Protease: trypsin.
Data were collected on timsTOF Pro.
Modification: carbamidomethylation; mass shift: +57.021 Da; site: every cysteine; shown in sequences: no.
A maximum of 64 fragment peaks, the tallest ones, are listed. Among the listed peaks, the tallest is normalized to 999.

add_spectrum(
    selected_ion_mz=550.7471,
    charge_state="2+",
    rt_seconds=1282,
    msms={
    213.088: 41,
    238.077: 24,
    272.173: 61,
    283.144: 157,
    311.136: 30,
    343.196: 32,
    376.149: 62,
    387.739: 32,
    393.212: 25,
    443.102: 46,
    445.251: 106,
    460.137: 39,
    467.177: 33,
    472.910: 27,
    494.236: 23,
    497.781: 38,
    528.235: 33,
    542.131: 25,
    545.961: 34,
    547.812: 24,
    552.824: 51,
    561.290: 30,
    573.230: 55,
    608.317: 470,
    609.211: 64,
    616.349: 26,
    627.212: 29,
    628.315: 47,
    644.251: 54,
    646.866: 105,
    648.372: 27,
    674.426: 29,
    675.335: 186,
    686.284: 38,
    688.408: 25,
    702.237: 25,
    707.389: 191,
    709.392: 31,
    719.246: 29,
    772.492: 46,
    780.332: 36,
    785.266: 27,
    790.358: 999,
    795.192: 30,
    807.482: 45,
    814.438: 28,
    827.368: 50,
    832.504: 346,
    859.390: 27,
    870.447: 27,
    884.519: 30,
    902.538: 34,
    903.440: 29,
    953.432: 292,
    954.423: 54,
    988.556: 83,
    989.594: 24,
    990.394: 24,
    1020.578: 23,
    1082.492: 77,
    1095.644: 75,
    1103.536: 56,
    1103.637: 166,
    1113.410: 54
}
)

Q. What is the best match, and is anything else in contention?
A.
#1 FYDNDDLAK (almost certain)

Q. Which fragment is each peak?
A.
- y5, 561.29
- y6, 675.34
- y7, 790.36
- y8, 953.43
- b2, 311.14
- a2, 283.14

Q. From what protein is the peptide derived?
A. Aspartate--tRNA ligase (aspS, A5FKJ2), residues 367 to 375.